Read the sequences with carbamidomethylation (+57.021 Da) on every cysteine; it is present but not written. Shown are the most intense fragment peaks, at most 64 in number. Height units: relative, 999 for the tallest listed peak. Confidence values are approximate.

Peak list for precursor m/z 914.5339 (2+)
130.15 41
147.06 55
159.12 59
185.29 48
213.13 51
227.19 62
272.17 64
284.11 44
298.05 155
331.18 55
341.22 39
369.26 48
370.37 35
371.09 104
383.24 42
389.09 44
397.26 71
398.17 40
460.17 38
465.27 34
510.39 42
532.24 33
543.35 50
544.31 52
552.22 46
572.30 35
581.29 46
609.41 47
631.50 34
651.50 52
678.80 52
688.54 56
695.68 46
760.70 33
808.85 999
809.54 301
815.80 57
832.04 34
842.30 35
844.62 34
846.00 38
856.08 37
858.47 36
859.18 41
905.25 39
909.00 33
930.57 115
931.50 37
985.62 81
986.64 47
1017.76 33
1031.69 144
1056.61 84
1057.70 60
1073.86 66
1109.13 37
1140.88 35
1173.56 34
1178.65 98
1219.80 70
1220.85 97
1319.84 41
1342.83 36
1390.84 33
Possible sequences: {"IVPEAVYAGIKDQIIAK": "99%"}
Theoretical neutral mass: 1827.0506 Da
Precursor error: +1.5 ppm
Explained intensity: 38%
Measured neutral mass: 1827.053 Da
Stretches of unproven order: I1-V2, P3-A5, G9-D12, Q13-I14, I15-A16
Fragment assignments: {"y15^2+": 808.85, "y10": 1056.61, "y9": 985.62, "y11": 1219.80, "y10 M+1": 1057.70, "y3": 331.18, "y1": 147.06, "b2": 213.13, "a2": 185.29, "y9 M+1": 986.64, "b6": 609.41, "a6": 581.29, "b5": 510.39, "y1-17": 130.15, "y5": 572.30}

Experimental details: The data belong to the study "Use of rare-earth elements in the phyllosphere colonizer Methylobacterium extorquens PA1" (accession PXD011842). The sample was obtained from Methylorubrum extorquens PA1. The sample: strain: PA1; material: bacterial cells; setting: in planta (Arabidopsis thaliana phyllosphere). The protein sample was treated with trypsin for digestion. The measurements used Orbitrap Fusion as the mass spectrometer and HCD for fragmentation. Expect fragment mass errors of up to 0.5 m/z.